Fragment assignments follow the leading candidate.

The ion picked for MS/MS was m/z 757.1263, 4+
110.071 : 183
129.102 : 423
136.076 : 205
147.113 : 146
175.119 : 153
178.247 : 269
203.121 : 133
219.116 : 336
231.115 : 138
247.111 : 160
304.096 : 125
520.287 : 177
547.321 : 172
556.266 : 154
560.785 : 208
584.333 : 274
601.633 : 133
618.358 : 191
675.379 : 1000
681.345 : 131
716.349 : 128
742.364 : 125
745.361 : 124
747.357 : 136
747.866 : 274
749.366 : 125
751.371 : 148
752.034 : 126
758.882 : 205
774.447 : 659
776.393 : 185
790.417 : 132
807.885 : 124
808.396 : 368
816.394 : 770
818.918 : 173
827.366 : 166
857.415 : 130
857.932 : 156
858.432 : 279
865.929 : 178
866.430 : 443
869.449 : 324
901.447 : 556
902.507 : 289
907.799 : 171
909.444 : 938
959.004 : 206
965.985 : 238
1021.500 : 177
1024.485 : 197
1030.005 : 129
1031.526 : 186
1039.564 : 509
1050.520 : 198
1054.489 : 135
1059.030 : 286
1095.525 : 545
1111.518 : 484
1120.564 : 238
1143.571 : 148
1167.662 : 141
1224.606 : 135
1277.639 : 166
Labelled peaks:
110.071  immonium H
175.119  y1
520.287  y10(2+)
547.321  y5
584.333  y11(2+)
618.358  y6
675.379  y7
758.882  y14(2+)
774.447  y8
807.885  y15-NH3(2+)
816.394  y15(2+)
857.415  y16-NH3(2+)
865.929  y16(2+)
902.507  y9
909.444  y17(2+)
965.985  y18(2+)
1021.500  y20-NH3(2+)
1024.485  b11
1030.005  y20(2+)
1031.526  b12-CH4SO
1039.564  y10
1095.525  b12
1143.571  y23(2+)
1167.662  y11
1277.639  b14-H2O
Best hit: ASM(ox)PTHVAVGGALSVDM(diox)ADKHQVGAALSTR
ID confidence: moderate, 75%
Competing matches: ASMPTH(ox)VAVGGALSVDM(diox)ADKHQVGAALSTR (very weak, 5%); none of these (very weak, 20%)
Localization is not certain.
Neutral mass: 3024.476 Da

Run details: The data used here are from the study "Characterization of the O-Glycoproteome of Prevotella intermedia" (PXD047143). Sample: Prevotella intermedia ATCC 25611 = DSM 20706. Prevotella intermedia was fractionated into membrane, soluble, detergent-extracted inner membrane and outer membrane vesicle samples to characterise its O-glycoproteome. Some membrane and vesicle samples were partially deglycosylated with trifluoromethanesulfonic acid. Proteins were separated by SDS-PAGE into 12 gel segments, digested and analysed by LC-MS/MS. Conditions of this sample: strain: ATCC 25611. The protease used was trypsin. Instrument = Orbitrap Fusion Lumos.